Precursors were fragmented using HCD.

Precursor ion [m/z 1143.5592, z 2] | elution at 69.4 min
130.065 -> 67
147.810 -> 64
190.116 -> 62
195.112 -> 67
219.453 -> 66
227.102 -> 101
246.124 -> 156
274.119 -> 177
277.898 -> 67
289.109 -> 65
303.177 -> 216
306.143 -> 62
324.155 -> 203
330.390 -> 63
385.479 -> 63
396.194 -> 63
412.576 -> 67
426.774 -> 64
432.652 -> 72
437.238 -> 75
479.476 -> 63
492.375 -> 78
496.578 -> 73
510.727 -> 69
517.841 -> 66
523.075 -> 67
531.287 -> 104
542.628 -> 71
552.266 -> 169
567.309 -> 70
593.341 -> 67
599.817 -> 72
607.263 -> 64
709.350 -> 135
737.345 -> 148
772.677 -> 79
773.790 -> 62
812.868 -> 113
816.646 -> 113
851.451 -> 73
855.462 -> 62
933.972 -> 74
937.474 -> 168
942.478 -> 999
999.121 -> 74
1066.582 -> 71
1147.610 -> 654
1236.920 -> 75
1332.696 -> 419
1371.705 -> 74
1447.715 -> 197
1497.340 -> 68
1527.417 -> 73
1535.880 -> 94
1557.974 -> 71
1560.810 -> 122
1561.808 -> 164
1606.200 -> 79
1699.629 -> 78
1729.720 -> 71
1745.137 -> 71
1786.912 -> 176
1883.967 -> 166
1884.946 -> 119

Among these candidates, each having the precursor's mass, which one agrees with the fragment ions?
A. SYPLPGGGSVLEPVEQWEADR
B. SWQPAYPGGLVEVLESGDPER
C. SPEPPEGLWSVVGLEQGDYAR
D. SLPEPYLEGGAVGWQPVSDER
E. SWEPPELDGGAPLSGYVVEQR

Result: E, SWEPPELDGGAPLSGYVVEQR.

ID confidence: 99%
Peak assignments: 195.11 = internal-PP, 227.10 = internal-EP, 246.12 = a2+, 274.12 = b2+, 303.18 = y2+, 306.14 = internal-EPP-H2O, 324.16 = internal-EPP, 437.24 = internal-PPEL, 531.29 = y4+, 552.27 = internal-PPELD, 933.97 = y18-NH3++, 937.47 = y8+, 942.48 = y18++, 1147.61 = y10+, 1332.70 = y13+, 1447.72 = y14+, 1560.81 = y15+, 1561.81 = y15+ isotope, 1786.91 = y17+, 1883.97 = y18+